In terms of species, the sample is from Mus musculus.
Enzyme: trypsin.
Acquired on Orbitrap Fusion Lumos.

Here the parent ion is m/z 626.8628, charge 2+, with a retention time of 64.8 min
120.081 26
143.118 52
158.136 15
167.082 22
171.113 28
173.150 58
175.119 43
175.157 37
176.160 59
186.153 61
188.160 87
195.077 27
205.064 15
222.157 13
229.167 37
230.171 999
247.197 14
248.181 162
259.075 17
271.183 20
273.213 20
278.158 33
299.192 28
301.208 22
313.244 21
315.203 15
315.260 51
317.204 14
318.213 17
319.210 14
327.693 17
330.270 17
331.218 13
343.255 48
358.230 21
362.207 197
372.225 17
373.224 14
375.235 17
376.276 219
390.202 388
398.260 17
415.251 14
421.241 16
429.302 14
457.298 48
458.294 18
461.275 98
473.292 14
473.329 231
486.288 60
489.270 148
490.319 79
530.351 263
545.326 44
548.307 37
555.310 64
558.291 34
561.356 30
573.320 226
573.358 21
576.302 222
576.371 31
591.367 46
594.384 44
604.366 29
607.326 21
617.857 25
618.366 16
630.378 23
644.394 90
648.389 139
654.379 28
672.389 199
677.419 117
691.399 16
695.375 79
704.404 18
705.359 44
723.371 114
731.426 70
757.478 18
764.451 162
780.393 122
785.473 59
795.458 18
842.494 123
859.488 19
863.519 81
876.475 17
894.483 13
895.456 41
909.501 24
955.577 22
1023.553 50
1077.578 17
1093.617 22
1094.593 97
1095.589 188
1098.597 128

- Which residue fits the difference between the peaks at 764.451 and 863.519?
  Observed difference: 99.068. Matching residue: valine (V). Residue mass: 99.068.

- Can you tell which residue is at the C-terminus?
  The residue is lysine (K).

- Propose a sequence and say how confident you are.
    [TMT6plex]-C[Carbamidomethyl]VSFGPK[TMT6plex], very strong

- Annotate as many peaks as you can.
  y1 376.276
y2 473.329
y3 530.351
y4 677.419
y5 764.451
y6 863.519
b1 390.202
b2 489.270
b3 576.302
b4 723.371
b5 780.393
b3-H2O 558.291
b4-H2O 705.359
a1 362.207
a2 461.275
a3 548.307
a4 695.375
p-H2O++ 617.857
imm(F) 120.081
tag ion 230.171

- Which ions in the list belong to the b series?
  b1, b2, b3, b4 and b5.

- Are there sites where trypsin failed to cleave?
  Zero missed sites.